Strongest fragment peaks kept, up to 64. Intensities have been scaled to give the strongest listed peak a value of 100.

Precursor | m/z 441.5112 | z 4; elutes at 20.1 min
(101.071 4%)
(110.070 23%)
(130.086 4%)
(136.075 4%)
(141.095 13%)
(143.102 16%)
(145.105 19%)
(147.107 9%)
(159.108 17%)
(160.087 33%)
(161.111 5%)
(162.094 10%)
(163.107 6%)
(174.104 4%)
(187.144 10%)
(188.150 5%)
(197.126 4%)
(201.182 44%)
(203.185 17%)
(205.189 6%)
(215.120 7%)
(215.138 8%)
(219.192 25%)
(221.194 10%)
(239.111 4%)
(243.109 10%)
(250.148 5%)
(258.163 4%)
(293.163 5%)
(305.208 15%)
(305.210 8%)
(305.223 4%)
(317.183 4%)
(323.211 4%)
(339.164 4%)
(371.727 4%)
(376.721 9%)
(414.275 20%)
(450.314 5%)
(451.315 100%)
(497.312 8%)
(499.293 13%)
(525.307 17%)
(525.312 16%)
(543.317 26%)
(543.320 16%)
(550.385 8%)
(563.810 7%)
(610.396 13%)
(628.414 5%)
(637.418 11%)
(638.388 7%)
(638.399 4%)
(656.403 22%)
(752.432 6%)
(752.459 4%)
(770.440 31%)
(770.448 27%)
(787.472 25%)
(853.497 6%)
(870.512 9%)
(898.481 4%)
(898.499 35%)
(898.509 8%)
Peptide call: (itraq8)-HTLNQIDSVK(itraq8)
Match probability: 99%
Modified residues: an iTRAQ 8-plex tag on the N-terminus and an iTRAQ 8-plex tag on K10
Calculated monoisotopic mass: 1762.0199 Da
Order not shown by the fragments: H1-T2
Fragment assignments: 451.315 y_1, 770.448 b_4, 110.070 H immonium, 656.403 b_3, 414.275 a_1, 525.307 b_2-18, 543.320 b_2, 637.418 y_3, 870.512 a_5, 376.721 y_4^2, 305.210 whole tag, 898.509 b_5, 550.385 y_2, 638.388 b_3-18, 563.810 b_7^2, 752.432 b_4-18, 628.414 a_3, 752.459 y_4, 101.071 Q immonium

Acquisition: The sample analysed here came from Mus musculus. Cell pellets after 24 h inhibitor or DMSO treatment; tryptic digestion, iTRAQ 8-plex labelling, peptide fractionation, LC-MS/MS on TripleTOF 5600, quantification with ProteinPilot. Experimental condition: material: cultured fibroblast cells; time: 24 h treatment; medium: DMEM with 10% fetal bovine serum; mixed in run: normal NIH-3T3 and Ras-transformed NIH-3T3 cells treated with vehicle (DMSO), geldanamycin, PU-H71 or pochoxime A. Digest: trypsin. MS used: TripleTOF 5600.